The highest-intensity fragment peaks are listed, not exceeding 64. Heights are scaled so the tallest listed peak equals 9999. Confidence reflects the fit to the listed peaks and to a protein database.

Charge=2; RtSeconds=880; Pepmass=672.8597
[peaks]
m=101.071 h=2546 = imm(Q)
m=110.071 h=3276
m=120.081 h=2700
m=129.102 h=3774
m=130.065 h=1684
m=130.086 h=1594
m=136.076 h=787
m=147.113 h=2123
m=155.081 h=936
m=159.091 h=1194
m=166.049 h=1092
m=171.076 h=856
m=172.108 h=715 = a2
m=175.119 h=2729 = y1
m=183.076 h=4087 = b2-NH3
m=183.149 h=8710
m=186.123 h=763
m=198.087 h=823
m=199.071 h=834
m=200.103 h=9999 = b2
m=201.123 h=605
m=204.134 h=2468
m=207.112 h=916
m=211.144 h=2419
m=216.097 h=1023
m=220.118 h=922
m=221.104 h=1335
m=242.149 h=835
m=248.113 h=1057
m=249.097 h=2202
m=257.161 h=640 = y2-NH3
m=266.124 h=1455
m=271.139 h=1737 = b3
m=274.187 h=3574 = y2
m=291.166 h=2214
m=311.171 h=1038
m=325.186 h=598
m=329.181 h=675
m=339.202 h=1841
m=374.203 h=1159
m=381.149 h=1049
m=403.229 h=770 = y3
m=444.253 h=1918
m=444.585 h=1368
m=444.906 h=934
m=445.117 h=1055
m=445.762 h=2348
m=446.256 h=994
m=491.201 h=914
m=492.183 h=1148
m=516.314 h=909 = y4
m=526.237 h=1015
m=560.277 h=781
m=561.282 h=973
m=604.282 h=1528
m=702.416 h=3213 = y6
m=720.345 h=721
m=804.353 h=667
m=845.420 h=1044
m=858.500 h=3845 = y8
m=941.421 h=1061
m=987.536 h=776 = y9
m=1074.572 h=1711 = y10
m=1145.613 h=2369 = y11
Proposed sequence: AQASEGVSVIEVR (99%)
Mods: none | Elemental formula: C56H97N17O21 | Precursor error: +0.3 ppm | Intensity explained: 35% | Cleavages seen: 9 of 12 | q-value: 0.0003 | Observed mass: 1343.705 Da

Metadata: Protease used: trypsin. The peptide ions were fragmented by HCD; the mass spectrometer was Q Exactive.